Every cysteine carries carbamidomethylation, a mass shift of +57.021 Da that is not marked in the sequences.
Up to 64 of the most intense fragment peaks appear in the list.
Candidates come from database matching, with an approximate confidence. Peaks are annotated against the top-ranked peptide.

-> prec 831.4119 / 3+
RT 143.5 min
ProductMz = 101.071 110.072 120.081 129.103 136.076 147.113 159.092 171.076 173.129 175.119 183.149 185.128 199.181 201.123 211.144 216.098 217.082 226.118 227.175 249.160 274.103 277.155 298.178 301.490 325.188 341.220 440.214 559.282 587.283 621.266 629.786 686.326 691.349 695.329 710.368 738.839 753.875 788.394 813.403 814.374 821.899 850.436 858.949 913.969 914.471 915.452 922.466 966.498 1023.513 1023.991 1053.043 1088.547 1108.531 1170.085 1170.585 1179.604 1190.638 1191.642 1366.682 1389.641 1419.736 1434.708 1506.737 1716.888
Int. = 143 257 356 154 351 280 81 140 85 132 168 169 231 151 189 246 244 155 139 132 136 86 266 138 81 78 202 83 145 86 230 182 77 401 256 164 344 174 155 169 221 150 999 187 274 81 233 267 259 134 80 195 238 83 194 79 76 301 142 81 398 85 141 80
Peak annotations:
101.071	immonium Q
110.072	immonium H
129.103	y1-H2O
147.113	y1
159.092	immonium W
173.129	int SL-CO
183.149	int PL-CO
201.123	int SL
211.144	int PL
216.098	int SQ
217.082	b2
226.118	int QP
274.103	b3
298.178	int PLS
710.368	y11(2+)
753.875	y12(2+)
850.436	y14-NH3(2+)
858.949	y14(2+)
913.969	y15-H2O(2+)
914.471	y15-NH3(2+)
922.466	y7
966.498	y16(2+)
1108.531	y8
1170.585	b12
1366.682	b14-H2O
1419.736	y11
1506.737	y12
1716.888	y14
Best hit: TDGSSLSQPLSPTLWCHVHLEK, probable
Modifications: only the fixed ones
Elemental formula: C109H170N30O35S
Explained intensity: 53%
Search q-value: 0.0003

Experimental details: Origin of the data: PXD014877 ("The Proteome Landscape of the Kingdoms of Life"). The sample: organism: Gallus gallus; fraction: high-pH fraction 7. Enzyme used for proteolysis: trypsin. Instrument used: Q Exactive. Fragmentation used: HCD.